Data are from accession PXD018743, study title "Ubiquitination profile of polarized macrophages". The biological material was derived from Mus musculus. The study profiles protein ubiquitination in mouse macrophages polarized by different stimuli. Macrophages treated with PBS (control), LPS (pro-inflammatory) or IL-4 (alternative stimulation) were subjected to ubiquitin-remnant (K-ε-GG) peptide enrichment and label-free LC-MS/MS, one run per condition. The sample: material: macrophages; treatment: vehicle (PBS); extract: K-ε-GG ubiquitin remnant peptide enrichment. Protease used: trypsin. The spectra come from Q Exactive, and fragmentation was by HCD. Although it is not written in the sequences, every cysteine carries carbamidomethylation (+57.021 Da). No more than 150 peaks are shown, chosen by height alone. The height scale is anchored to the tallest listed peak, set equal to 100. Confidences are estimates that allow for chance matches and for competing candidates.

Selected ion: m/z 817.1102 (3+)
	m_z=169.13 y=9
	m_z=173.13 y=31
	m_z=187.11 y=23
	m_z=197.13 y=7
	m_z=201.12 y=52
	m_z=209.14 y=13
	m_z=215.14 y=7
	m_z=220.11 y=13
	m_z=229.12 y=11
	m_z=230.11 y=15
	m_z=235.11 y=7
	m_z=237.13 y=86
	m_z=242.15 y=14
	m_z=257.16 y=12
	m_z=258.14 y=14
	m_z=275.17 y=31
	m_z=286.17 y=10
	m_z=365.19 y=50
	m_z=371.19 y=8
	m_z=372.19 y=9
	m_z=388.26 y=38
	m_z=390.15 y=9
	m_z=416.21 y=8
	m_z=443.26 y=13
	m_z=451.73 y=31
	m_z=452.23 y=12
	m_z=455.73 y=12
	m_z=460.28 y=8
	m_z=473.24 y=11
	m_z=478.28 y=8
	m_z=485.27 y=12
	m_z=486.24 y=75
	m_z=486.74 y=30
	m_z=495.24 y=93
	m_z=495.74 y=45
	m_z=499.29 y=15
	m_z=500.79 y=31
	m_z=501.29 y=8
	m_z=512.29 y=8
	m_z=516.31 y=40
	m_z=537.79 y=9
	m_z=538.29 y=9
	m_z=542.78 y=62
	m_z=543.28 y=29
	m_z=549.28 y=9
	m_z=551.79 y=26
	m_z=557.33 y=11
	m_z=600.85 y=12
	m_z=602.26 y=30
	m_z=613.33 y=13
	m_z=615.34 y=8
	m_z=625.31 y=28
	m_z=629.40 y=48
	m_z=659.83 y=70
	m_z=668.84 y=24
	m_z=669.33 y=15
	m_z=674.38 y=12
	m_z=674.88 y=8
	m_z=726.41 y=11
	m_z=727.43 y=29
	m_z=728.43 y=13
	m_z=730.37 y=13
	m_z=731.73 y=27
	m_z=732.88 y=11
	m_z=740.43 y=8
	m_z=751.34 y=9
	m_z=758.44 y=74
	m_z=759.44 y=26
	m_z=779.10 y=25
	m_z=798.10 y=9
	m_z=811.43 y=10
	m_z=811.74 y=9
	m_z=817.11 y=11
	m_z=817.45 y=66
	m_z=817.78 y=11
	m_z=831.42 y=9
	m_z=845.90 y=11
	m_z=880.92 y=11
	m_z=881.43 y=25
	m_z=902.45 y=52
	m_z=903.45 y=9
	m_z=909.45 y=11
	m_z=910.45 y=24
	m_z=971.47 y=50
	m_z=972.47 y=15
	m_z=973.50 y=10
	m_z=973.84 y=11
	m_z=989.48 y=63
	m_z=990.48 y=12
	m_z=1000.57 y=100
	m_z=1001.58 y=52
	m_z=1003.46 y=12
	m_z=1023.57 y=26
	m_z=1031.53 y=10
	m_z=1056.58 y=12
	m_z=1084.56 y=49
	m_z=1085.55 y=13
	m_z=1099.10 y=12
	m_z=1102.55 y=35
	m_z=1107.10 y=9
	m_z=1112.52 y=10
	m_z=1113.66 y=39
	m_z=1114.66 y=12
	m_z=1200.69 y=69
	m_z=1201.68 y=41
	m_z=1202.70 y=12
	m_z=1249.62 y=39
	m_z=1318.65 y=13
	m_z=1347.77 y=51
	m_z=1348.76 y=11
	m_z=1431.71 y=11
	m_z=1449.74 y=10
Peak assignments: [(275.17, "y_2"), (388.26, "y_3"), (516.31, "y_4"), (629.40, "y_5"), (758.44, "y_6"), (1000.57, "y_7"), (500.79, "y_7++"), (1113.66, "y_8"), (557.33, "y_8++"), (1200.69, "y_9"), (600.85, "y_9++"), (1347.77, "y_10"), (674.38, "y_10++"), (1107.10, "y_18++"), (237.13, "b_2"), (365.19, "b_3"), (478.28, "b_4"), (615.34, "b_5"), (730.37, "b_6"), (831.42, "b_7"), (416.21, "b_7++"), (902.45, "b_8"), (451.73, "b_8++"), (989.48, "b_9"), (495.24, "b_9++"), (1102.55, "b_10"), (551.79, "b_10++"), (1249.62, "b_11"), (625.31, "b_11++"), (668.84, "b_12++"), (1449.74, "b_13"), (1031.53, "b_17++"), (257.16, "y_2-H2O"), (258.14, "y_2-NH3"), (499.29, "y_4-NH3"), (740.43, "y_6-H2O"), (971.47, "b_9-H2O"), (486.24, "b_9-H2O++"), (1084.56, "b_10-H2O"), (542.78, "b_10-H2O++"), (1318.65, "b_12-H2O"), (659.83, "b_12-H2O++"), (209.14, "a_2"), (811.43, "parent-NH3+++"), (817.11, "parent+++"), (173.13, "internal-SI-CO"), (201.12, "internal-SI"), (235.11, "internal-FS"), (242.15, "internal-QL"), (371.19, "internal-EIQ"), (372.19, "internal-K[GG]E"), (443.26, "internal-SLK[GG]"), (485.27, "internal-LK[GG]E"), (613.33, "internal-K[GG]EIQ"), (452.23, "b_8++ isotope"), (486.74, "b_9-H2O++ isotope"), (495.74, "b_9++ isotope"), (501.29, "y_7++ isotope"), (543.28, "b_10-H2O++ isotope"), (669.33, "b_12++ isotope"), (674.88, "y_10++ isotope"), (759.44, "y_6 isotope"), (903.45, "b_8 isotope"), (972.47, "b_9-H2O isotope"), (990.48, "b_9 isotope"), (1001.58, "y_7 isotope"), (1085.55, "b_10-H2O isotope"), (1114.66, "y_8 isotope")]
Call: VHQLHDTASIFSLK[GG]EIQLQK (99%)
Modified residues: a diglycine remnant of ubiquitin on K14; Formula: C109H177N31O33; Calculated monoisotopic mass: 2448.3125 Da; Precursor mass error: -1.5 ppm; Bond coverage: 17 of 19; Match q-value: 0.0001; Species: Mus musculus; Measured neutral mass: 2448.309 Da; Order not fixed by the main ion series: V1-H2, Q19-K20